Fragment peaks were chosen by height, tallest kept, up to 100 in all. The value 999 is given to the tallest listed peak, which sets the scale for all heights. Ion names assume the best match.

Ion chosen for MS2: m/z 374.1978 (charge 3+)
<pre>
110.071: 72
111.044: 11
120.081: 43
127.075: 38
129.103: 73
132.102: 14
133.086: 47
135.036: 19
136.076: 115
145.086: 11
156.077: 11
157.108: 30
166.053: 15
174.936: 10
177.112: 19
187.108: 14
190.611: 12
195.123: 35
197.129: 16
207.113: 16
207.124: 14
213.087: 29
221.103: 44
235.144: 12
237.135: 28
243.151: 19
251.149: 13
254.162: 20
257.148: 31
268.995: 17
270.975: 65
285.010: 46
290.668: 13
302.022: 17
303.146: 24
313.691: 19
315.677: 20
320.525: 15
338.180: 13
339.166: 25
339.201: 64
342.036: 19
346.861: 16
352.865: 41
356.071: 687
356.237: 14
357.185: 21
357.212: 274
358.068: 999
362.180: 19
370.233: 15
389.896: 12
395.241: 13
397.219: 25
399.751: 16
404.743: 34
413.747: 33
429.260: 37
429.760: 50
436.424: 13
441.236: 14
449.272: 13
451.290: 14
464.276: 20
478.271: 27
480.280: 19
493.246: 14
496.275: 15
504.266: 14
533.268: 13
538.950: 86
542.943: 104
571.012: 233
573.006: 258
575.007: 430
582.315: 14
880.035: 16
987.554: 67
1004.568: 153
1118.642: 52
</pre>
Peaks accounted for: y1 (166.053); b2++ (157.108); b4++ (257.148); b5++ (313.691); b6++ (370.233); b7++ (413.747); b8++ (478.271); b7-H2O++ (404.743); prec-CH4SO+++ (352.865)
Ranking:
1) RRAEILSEM(ox) (probable)
Modifications: oxidation on M9
Elemental formula: C45H81N15O16S
Precursor error: +0.8 ppm
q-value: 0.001
From protein: 2'-5'-oligoadenylate synthase 3 (OAS3, Q9Y6K5)
Species: Homo sapiens
Precursor neutral mass: 1119.572 Da
Residues whose order the peaks leave open: A3-E4

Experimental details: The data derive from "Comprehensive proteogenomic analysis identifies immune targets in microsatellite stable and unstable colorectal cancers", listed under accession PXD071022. Taxon: Homo sapiens. Keep in mind that nobody digested this sample with a protease before measuring it. The instrument used was Orbitrap Ascend.